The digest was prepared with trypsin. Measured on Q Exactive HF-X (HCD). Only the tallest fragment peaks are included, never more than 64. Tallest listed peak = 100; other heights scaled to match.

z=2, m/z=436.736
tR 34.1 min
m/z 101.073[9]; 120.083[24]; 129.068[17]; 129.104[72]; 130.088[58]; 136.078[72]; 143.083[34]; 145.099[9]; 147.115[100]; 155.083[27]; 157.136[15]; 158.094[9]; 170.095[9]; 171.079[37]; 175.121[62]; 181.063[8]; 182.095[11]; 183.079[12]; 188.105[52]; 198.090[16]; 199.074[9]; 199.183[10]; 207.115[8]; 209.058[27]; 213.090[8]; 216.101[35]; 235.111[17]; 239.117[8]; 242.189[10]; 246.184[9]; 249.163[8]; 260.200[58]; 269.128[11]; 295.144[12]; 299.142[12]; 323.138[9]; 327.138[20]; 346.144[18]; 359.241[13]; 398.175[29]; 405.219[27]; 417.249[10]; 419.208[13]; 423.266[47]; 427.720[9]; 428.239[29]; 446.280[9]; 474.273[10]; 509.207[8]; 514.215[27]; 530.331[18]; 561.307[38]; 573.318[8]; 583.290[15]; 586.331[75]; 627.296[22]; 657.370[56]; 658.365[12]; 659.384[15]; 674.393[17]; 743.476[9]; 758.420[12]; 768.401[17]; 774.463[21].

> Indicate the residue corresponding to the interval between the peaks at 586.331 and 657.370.
The residue mass of alanine (A) is 71.037, which matches the gap of 71.039.

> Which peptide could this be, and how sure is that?
1. NTAYYLK (99%)

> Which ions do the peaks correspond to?
ion	m/z
y1-H2O	129.104
y1-NH3	130.088
immonium Y	136.078
y1	147.115
a2	188.105
b2-H2O	198.090
b2-NH3	199.074
internal AY-CO	207.115
b2	216.101
internal AY	235.111
y2-H2O	242.189
y2	260.200
b3-H2O	269.128
internal YY-CO	299.142
internal YY	327.138
internal AYY	398.175
y3	423.266
y4	586.331
y5	657.370
y6	758.420

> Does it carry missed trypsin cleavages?
Missed sites: 0.

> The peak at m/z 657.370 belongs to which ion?
Ion: y5. m/z: 657.370. Corresponds to the last 5 residues (AYYLK), charge 1+.

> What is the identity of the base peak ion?
m/z 147.115 represents y1, namely the last residue (K), charge 1+.

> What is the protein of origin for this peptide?
Glycoside hydrolase family 65 protein (KII88_08555, A0AB35G164, Leuconostoc gelidum), residues 638 to 644; number of other genes with the same peptide: 2.